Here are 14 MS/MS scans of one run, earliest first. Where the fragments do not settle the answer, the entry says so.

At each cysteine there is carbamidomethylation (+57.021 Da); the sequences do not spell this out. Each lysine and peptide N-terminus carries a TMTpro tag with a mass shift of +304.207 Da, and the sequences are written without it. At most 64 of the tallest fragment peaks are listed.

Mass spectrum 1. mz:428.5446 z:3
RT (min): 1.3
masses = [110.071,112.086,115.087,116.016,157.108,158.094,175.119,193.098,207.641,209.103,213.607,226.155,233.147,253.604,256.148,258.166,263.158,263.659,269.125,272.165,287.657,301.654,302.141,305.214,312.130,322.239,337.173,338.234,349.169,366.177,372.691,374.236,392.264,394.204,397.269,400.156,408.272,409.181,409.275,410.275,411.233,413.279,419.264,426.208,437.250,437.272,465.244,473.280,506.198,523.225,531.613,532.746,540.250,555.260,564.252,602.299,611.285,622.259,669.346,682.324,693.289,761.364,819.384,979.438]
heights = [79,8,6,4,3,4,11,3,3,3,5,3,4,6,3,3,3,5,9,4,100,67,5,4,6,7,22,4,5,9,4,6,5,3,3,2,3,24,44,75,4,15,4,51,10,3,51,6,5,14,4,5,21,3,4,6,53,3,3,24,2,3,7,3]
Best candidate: CHAANPN[-17.0265]GR, likely
Assigned peaks:
- y1, 175.12
- y4, 426.21
- y4++, 213.61
- y5, 540.25
- y6, 611.29
- y7, 682.32
- y8, 819.38
- b1, 465.24
- b2, 602.30
- b2++, 301.65
- b3++, 337.17
- b4++, 372.69
- b8++, 555.26
- y1-H2O, 157.11
- y1-NH3, 158.09
- y3-NH3, 312.13
- y4-NH3, 409.18
- y5-NH3, 523.23
- a1, 437.25
- int(HA), 209.10
- imm H, 110.07
- imm R-NH3, 112.09
- intact tag, 305.21

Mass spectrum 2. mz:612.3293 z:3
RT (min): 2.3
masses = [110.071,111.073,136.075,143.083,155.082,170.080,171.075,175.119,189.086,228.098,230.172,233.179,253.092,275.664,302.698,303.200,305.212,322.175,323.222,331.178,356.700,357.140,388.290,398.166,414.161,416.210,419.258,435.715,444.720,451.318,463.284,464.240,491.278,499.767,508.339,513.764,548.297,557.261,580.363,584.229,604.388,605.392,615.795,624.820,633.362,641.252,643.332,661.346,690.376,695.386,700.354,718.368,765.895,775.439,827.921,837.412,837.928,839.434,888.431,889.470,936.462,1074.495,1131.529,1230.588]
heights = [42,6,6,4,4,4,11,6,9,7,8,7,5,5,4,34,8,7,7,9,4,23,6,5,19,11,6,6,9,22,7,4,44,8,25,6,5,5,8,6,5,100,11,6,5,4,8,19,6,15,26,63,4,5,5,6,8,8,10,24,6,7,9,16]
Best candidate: GEP[+15.9949]GGP[+15.9949]GADGVPGK, likely
Assigned peaks:
- y1, 451.32
- y2, 508.34
- y3, 605.39
- y3++, 303.20
- b2, 491.28
- b4, 661.35
- b5, 718.37
- b7, 888.43
- b9, 1074.50
- b10, 1131.53
- b11, 1230.59
- b4-H2O, 643.33
- b5-H2O, 700.35
- a2, 463.28
- a5, 690.38
- int(PG), 155.08
- int(P[+15.9949]G), 171.08
- int(P[+15.9949]GG), 228.10
- int(EP[+15.9949]GG), 357.14
- int(P[+15.9949]GGP[+15.9949]G), 398.17
- int(P[+15.9949]GADG), 414.16
- intact tag, 305.21

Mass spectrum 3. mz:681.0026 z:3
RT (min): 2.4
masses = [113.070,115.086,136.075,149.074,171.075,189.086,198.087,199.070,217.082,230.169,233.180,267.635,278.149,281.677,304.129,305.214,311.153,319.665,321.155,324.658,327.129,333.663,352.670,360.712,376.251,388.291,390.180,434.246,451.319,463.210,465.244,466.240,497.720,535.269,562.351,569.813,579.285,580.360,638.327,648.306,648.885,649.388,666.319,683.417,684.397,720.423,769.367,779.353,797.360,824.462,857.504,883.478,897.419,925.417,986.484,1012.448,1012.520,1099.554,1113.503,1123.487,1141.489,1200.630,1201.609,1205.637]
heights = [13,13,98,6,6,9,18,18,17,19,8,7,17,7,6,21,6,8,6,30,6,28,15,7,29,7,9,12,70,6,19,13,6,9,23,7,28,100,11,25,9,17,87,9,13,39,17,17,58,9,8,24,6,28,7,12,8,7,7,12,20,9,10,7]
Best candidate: CNSMQSEYREK with an M+1 precursor, very likely
Modified residues: only the fixed ones | Explained intensity: 59% | Protein match: Syntaxin-4 (STX4, Q12846)
Assigned peaks:
- y1, 451.32
- y2, 580.36
- b1, 465.24
- b2, 579.29
- b3, 666.32
- b4, 797.36
- b5, 925.42
- b6, 1012.45
- b7, 1141.49
- y2-H2O, 562.35
- y2-H2O++, 281.68
- b3-H2O, 648.31
- b4-H2O, 779.35
- b7-H2O, 1123.49
- a3, 638.33
- a4, 769.37
- a5, 897.42
- a7, 1113.50
- int(SE-CO), 189.09
- int(SE-H2O), 199.07
- int(SE), 217.08
- imm Y, 136.08
- intact tag, 305.21

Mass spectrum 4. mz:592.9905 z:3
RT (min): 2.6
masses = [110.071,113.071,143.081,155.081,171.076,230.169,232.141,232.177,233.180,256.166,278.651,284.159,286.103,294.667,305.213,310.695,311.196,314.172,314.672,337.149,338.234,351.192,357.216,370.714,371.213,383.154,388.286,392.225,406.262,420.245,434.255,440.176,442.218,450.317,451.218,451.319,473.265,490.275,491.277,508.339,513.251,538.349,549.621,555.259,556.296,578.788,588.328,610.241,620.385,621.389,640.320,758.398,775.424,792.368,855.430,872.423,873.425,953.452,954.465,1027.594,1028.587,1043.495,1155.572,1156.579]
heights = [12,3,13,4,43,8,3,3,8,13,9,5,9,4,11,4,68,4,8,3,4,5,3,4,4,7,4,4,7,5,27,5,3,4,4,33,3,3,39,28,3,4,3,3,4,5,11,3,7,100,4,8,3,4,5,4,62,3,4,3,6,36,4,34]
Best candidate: EGPP[+15.9949]GDP[+15.9949]GLP[+15.9949]GK, likely
Assigned peaks:
- y1, 451.32
- y2, 508.34
- y3, 621.39
- y3++, 311.20
- b1, 434.26
- b2, 491.28
- b3, 588.33
- b5, 758.40
- b6, 873.43
- b8, 1043.50
- b9, 1156.58
- b2-H2O, 473.27
- a1, 406.26
- int(P[+15.9949]G-CO), 143.08
- int(GP), 155.08
- int(P[+15.9949]G), 171.08
- int(P[+15.9949]GL), 284.16
- int(P[+15.9949]GD), 286.10
- int(PP[+15.9949]GD), 383.15
- intact tag, 305.21

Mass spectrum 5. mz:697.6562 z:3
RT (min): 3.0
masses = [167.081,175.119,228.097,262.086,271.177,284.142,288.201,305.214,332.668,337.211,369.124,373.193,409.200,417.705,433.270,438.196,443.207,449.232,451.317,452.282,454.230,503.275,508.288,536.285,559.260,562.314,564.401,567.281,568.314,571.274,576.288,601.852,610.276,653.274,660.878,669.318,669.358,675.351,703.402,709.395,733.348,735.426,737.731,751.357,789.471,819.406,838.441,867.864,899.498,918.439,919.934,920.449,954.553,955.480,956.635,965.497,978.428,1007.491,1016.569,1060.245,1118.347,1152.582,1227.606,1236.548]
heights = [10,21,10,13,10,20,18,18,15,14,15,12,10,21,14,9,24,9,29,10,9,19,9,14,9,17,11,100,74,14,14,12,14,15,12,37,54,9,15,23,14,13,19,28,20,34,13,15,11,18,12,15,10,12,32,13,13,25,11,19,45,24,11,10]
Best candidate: M[+15.9949]DPSTCASTGSVQWSR with an M+1 precursor, near certain
Modified residues: oxidation on M1 | Explained intensity: 25% | Protein match: Disintegrin and metalloproteinase domain-containing protein 10 (ADAM10, O14672)
Assigned peaks:
- y1, 175.12
- y4, 576.29
- y5, 675.35
- y7, 819.41
- y8, 920.45
- y9, 1007.49
- b2, 567.28
- b4, 751.36
- y4-NH3, 559.26
- b2-CH4SO, 503.28
- b4-H2O, 733.35
- intact tag, 305.21

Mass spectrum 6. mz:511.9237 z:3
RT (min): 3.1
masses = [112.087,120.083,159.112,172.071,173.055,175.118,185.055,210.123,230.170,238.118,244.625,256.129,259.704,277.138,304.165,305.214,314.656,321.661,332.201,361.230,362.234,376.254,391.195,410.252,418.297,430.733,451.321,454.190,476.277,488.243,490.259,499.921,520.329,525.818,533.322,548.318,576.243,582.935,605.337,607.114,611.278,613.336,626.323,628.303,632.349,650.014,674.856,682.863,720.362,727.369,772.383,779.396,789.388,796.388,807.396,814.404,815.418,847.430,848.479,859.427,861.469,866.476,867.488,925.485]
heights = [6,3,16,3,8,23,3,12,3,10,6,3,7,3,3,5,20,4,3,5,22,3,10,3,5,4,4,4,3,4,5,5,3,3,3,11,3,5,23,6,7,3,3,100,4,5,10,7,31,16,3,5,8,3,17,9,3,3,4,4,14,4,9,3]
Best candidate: GWGDSVGT[-18.0106]PSER, very likely
Modified residues: dehydration on T8 | Precursor mass error: -3.3 ppm | Explained intensity: 63% | Protein match: Lysophosphatidylserine lipase ABHD12 (ABHD12, Q8N2K0)
Assigned peaks:
- y1, 175.12
- y2, 304.17
- y3, 391.20
- y4, 488.24
- y4++, 244.63
- y6, 628.30
- y6++, 314.66
- y7, 727.37
- y8, 814.40
- b1, 362.23
- b2, 548.32
- b3, 605.34
- b4, 720.36
- b5, 807.40
- y5-H2O++, 277.14
- y6-NH3, 611.28
- y8-H2O, 796.39
- b5-H2O, 789.39
- a5, 779.40
- int(GD), 173.06
- int(GT[-18.0106]P), 238.12
- imm R-NH3, 112.09
- intact tag, 305.21

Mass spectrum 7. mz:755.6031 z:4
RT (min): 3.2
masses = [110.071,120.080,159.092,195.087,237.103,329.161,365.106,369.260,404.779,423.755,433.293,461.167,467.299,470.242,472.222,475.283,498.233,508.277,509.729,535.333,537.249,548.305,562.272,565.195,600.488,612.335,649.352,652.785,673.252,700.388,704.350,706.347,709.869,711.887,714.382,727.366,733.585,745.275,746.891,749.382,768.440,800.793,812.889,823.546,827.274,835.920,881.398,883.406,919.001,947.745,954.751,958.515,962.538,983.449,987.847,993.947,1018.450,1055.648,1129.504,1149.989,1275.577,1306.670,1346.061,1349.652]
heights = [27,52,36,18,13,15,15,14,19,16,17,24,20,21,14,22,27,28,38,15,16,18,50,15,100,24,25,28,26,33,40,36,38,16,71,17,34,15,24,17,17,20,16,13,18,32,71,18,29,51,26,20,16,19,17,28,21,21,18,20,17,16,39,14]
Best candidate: KAGCECLNESDEHGFDNCLR, very likely
Modified residues: only the fixed ones | Precursor mass error: -1.5 ppm | Explained intensity: 25% | Protein match: Thioredoxin-like protein 1 (TXNL1, O43396)
Assigned peaks:
- y4, 562.27
- y7, 881.40
- y8, 1018.45
- y8++, 509.73
- b1++, 369.26
- b2++, 404.78
- b3++, 433.29
- b7++, 714.38
- b9++, 835.92
- imm H, 110.07
- imm F, 120.08

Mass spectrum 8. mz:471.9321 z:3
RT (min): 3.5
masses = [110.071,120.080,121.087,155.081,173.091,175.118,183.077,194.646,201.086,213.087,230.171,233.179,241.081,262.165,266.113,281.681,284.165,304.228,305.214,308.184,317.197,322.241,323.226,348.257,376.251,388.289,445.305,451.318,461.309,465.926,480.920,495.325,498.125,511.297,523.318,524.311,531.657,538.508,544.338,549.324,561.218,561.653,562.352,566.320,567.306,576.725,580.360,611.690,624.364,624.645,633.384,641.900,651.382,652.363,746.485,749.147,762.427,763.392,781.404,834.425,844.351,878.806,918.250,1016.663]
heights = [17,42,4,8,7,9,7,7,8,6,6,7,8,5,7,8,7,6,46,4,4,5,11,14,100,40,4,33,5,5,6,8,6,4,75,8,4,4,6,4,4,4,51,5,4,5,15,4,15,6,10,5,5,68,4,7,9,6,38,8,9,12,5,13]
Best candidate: AFEEAE[-18.0106]K, likely
Assigned peaks:
- y1, 451.32
- y2, 562.35
- y2++, 281.68
- y3, 633.38
- y3++, 317.20
- y4, 762.43
- b1, 376.25
- b2, 523.32
- b3, 652.36
- b4, 781.40
- y2-H2O, 544.34
- b4-H2O, 763.39
- b5-H2O, 834.43
- a1, 348.26
- a2, 495.33
- a3, 624.36
- parent-H2O+++, 465.93
- int(AE[-18.0106]-CO), 155.08
- int(EA-CO), 173.09
- int(AE[-18.0106]), 183.08
- int(EA), 201.09
- imm F, 120.08
- intact tag, 305.21

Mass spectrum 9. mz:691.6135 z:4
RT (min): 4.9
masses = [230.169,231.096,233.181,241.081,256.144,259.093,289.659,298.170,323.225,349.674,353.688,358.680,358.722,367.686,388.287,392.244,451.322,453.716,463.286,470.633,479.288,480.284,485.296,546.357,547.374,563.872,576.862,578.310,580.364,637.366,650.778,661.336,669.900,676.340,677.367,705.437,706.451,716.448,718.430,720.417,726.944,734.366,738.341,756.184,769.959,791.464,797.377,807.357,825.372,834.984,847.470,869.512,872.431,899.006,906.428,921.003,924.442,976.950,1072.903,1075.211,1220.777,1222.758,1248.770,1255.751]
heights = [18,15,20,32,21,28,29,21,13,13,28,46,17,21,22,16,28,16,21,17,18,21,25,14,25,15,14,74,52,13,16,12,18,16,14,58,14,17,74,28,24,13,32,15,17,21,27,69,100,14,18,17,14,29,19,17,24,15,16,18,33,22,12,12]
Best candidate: SADCSVEEEPWKREK with an M+1 precursor, very likely
Modified residues: only the fixed ones | Explained intensity: 29% | Protein match: Excitatory amino acid transporter 2 (SLC1A2, P43004)
Assigned peaks:
- y1, 451.32
- y2, 580.36
- b1, 392.24
- b2, 463.29
- b3, 578.31
- b4, 738.34
- b5, 825.37
- b6, 924.44
- b5-H2O, 807.36
- b6-H2O, 906.43
- a5, 797.38

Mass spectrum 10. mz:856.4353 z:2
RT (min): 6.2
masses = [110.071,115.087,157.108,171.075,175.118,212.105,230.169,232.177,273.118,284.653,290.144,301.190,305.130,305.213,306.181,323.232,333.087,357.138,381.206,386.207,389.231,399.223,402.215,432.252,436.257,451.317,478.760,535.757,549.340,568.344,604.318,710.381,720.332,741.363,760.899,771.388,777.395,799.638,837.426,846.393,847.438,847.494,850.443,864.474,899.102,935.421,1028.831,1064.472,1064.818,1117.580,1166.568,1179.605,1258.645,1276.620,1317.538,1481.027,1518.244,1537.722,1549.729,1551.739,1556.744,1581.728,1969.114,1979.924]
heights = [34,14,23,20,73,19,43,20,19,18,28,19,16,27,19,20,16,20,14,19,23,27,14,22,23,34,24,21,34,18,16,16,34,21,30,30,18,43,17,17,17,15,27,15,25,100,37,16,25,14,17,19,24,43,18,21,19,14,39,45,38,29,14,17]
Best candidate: MLVESQGEMIDR, near certain
Modified residues: only the fixed ones | Precursor mass error: -2.6 ppm | Explained intensity: 29%
Assigned peaks:
- y1, 175.12
- y2, 290.14
- y6, 720.33
- y8, 935.42
- y9, 1064.47
- y11, 1276.62
- b1, 436.26
- b2, 549.34
- b5, 864.47
- y1-H2O, 157.11
- y2-NH3, 273.12
- y3-NH3, 386.21
- parent-H2O++, 847.44
- intact tag, 305.21

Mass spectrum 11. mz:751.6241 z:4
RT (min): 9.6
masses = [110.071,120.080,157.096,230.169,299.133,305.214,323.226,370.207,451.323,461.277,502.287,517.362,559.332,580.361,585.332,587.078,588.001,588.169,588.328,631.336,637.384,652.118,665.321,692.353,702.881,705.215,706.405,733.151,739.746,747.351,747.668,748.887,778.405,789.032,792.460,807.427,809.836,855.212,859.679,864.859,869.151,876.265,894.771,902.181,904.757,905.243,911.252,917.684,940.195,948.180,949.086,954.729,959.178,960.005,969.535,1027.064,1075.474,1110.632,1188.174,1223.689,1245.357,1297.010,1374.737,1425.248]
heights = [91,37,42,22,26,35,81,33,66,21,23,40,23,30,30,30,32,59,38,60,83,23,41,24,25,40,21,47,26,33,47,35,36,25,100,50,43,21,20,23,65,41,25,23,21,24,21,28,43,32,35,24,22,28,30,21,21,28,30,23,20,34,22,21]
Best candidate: DMNLTGCLESGGSEEPGGIGVGEK with an M+2 precursor, very likely
Modified residues: only the fixed ones | Explained intensity: 15% | Protein match: 182 kDa tankyrase-1-binding protein (TNKS1BP1, Q9C0C2)
Assigned peaks:
- y1, 451.32
- y2, 580.36
- y3, 637.38
- y9++, 559.33
- b3, 665.32
- b4, 778.41
- y8-NH3++, 502.29
- intact tag, 305.21

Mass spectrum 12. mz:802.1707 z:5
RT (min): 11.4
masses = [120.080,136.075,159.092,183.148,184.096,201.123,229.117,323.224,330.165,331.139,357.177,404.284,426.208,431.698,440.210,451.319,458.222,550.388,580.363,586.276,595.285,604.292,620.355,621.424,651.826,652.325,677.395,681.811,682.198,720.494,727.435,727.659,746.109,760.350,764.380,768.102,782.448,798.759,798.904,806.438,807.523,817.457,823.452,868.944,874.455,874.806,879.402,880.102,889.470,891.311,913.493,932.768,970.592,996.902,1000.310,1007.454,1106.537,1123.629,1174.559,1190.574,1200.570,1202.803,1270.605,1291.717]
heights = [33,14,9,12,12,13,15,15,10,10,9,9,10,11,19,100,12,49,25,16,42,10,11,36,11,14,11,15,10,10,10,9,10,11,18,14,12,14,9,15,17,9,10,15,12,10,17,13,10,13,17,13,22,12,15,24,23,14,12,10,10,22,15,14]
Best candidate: VCELDENNTPMCVCQDPTSCPAPIGEFEK with an M+1 precursor, very likely
Modified residues: only the fixed ones | Explained intensity: 24% | Protein match: SPARC (SPARC, P09486)
Assigned peaks:
- y1, 451.32
- y2, 580.36
- y3, 727.44
- y5, 913.49
- y7, 1123.63
- y9, 1291.72
- y13++, 868.94
- b1, 404.28
- b4, 806.44
- imm F, 120.08

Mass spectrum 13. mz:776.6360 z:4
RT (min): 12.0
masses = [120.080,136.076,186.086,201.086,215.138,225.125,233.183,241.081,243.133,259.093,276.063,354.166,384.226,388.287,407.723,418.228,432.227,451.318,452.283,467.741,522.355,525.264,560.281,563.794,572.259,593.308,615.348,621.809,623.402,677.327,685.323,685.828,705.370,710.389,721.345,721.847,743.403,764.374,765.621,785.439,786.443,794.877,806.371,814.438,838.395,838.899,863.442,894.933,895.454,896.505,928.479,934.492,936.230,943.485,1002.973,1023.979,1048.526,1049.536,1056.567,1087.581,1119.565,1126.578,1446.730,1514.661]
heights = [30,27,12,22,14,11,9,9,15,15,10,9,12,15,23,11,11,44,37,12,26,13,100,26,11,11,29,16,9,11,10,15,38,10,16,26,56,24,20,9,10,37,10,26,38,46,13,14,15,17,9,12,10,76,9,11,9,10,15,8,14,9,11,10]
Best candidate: FYQAELEELSFAEDTEECRK with an M+1 precursor, near certain
Modified residues: only the fixed ones | Explained intensity: 56% | Protein match: Serpin B8 (SERPINB8, P50452)
Assigned peaks:
- y1, 451.32
- y3++, 384.23
- y4, 896.51
- y6, 1126.58
- y6++, 563.79
- y8++, 685.83
- y9++, 721.35
- y10++, 794.88
- y11++, 838.40
- y12++, 894.93
- y14++, 1023.98
- b1, 452.28
- b2, 615.35
- b3, 743.40
- b4, 814.44
- b5, 943.49
- b6, 1056.57
- a4, 786.44
- int(AE), 201.09
- int(EL-CO), 215.14
- int(EL-H2O), 225.13
- int(EE-H2O), 241.08
- int(EL), 243.13
- int(EE), 259.09
- imm F, 120.08
- imm Y, 136.08
- y9++ iso1, 721.85
- y11++ iso1, 838.90

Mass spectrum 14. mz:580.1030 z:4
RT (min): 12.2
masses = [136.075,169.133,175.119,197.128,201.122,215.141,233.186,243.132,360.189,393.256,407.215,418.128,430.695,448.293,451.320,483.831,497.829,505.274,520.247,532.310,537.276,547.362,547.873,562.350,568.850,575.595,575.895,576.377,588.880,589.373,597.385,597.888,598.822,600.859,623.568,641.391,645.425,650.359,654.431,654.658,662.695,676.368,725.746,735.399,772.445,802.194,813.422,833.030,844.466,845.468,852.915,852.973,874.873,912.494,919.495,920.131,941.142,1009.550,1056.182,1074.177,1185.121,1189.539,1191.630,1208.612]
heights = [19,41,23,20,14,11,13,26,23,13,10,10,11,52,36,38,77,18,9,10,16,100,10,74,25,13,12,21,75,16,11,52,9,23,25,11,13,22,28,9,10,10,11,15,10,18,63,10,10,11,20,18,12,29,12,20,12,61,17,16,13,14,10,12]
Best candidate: KASVVTLPVYLNFTR with an M+1 precursor, near certain
Modified residues: only the fixed ones | Explained intensity: 54% | Protein match: Cytoplasmic dynein 1 heavy chain 1 (DYNC1H1, Q14204)
Assigned peaks:
- y1, 175.12
- y4, 537.28
- y5, 650.36
- y6, 813.42
- y6++, 407.22
- y7, 912.49
- y8, 1009.55
- y8++, 505.27
- b3++, 448.29
- b4++, 497.83
- b5++, 547.36
- b6++, 597.89
- b7++, 654.43
- y4-NH3, 520.25
- b6-H2O++, 588.88
- b6-NH3++, 589.37
- b7-H2O++, 645.43
- parent-NH3++++, 575.60
- int(PV-CO), 169.13
- int(PV), 197.13
- int(VT), 201.12
- int(PVY), 360.19
- imm Y, 136.08

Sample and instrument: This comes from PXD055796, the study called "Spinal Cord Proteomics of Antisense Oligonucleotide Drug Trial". Sampled organism(s): Homo sapiens. Sample conditions: run type: fraction series; material: spinal cord tissue; extract: high-pH reversed-phase peptide fraction; fraction: 57. The peptides come from proteins digested with trypsin. Precursors were fragmented using HCD; instrument: Orbitrap Astral.